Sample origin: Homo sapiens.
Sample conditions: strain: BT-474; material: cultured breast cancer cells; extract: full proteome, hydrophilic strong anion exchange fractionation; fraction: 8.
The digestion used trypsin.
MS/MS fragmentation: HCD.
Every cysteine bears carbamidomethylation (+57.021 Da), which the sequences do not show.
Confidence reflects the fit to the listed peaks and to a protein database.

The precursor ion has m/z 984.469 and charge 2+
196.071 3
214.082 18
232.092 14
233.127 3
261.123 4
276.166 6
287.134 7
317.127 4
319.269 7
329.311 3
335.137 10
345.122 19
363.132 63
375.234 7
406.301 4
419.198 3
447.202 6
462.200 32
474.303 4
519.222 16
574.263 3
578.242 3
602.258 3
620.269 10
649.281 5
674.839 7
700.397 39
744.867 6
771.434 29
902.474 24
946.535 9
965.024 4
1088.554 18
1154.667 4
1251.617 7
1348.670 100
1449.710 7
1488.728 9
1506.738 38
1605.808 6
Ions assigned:
ion	m/z
y2 +TR	276.166
y3 +V	375.234
y4 +V	474.303
y6 +PE	700.397
y7 +A	771.434
y8 +M	902.474
y9 +W	1088.554
y10 +Y	1251.617
y11 +P	1348.670
y11++	674.839
y12 +T	1449.710
y13 +G	1506.738
y14 +V	1605.808
b2 +(carb)-ST	232.092
b3 +M	363.132
b4 +V	462.200
b5 +G	519.222
b6 +T	620.269
y13-H2O	1488.728
y13-H2O++	744.867
b2-H2O	214.082
b3-H2O	345.122
b6-H2O	602.258
a3	335.137
int(PY-CO)	233.127
int(PY)	261.123
int(PYW)	447.202
int(PYWM)	578.242
int(PYWMA)	649.281
Sequences that fit:
1) (carb)-STMVGTPYWMAPEVVTR, probability 99%
Mods: carbamylation on the N-terminus
Calculated monoisotopic mass: 1966.9281 Da
Cleavages seen: 13 of 16
Observed mass: 1966.923 Da